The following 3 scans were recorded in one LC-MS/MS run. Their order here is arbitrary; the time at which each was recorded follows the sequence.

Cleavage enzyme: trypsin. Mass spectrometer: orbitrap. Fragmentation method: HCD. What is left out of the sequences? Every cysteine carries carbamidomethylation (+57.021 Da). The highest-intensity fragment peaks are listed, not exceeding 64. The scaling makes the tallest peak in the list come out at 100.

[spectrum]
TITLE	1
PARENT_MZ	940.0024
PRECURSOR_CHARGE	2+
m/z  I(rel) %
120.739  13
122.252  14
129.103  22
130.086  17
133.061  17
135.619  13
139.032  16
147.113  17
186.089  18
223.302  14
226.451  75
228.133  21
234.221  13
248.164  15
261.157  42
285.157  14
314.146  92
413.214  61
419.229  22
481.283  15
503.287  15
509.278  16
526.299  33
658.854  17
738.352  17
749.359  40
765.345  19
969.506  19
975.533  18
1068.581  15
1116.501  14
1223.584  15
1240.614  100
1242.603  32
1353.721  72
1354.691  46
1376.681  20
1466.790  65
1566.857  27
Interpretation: NAQVLLGDVTHIDLENK
Probability: 0.99
Close rivals: none
Assignments: 129.10 [y1-H2O], 130.09 [y1-NH3], 147.11 [y1], 186.09 [b2], 261.16 [y2], 314.15 [b3], 413.21 [b4], 503.29 [y4], 509.28 [b5-NH3], 526.30 [b5], 969.51 [y8], 1068.58 [y9], 1223.58 [y11-NH3], 1240.61 [y11], 1353.72 [y12], 1466.79 [y13]
RT (min): 45.4

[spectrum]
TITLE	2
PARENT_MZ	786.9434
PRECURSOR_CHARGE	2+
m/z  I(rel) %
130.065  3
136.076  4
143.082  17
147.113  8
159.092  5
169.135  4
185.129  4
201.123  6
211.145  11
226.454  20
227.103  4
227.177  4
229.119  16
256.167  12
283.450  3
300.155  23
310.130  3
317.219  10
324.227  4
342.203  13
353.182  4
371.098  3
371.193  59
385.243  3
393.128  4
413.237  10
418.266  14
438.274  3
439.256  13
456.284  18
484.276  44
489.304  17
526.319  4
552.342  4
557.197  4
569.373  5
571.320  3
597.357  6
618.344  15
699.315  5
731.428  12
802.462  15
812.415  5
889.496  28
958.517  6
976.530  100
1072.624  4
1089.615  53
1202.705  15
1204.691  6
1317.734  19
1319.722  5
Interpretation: AALDLISSAIEATGLK
Probability: 0.99
Close rivals: none
Assignments: 143.08 [b2], 147.11 [y1], 185.13 [AL internal], 201.12 [IS internal], 227.18 [LI internal], 229.12 [LD internal], 256.17 [b3], 300.16 [ALD internal], 317.22 [y3], 342.20 [LDL internal], 353.18 [b4-H2O], 371.19 [b4], 413.24 [ALDL internal], 418.27 [y4], 456.28 [a5], 484.28 [b5], 489.30 [y5], 597.36 [b6], 618.34 [y6], 731.43 [y7], 802.46 [y8], 889.50 [y9], 958.52 [y10-H2O], 976.53 [y10], 1089.62 [y11], 1202.71 [y12], 1317.73 [y13]
RT (min): 55.0

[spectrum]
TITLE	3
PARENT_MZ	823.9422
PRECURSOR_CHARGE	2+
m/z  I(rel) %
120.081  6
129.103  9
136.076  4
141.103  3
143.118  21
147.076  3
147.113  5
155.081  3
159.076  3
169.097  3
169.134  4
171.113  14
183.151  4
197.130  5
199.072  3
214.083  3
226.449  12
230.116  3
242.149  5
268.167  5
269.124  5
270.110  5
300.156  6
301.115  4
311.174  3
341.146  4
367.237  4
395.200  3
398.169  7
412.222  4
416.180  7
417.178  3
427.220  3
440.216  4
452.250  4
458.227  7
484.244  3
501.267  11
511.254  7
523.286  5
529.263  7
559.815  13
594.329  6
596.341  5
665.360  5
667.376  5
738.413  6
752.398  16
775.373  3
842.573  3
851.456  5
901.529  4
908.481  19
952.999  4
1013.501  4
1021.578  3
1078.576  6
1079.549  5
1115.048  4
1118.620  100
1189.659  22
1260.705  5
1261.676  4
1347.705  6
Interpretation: GIESAAPLGVSAAAASFK
Probability: 0.99
Close rivals: none
Assignments: 120.08 [imm. F], 129.10 [y1-H2O], 141.10 [AP-CO internal], 143.12 [a2], 147.11 [y1], 159.08 [SA internal], 169.10 [AP internal], 171.11 [b2], 230.12 [SAA internal], 268.17 [PLG internal], 300.16 [b3], 367.24 [PLGV internal], 440.22 [b5-H2O], 452.25 [y4], 458.23 [b5], 501.27 [a6], 511.25 [b6-H2O], 523.29 [y5], 529.26 [b6], 559.82 [y12++], 594.33 [y6], 665.36 [y7], 752.40 [y8], 851.46 [y9], 908.48 [y10], 1021.58 [y11], 1118.62 [y12], 1189.66 [y13], 1260.71 [y14], 1347.71 [y15]
RT (min): 43.2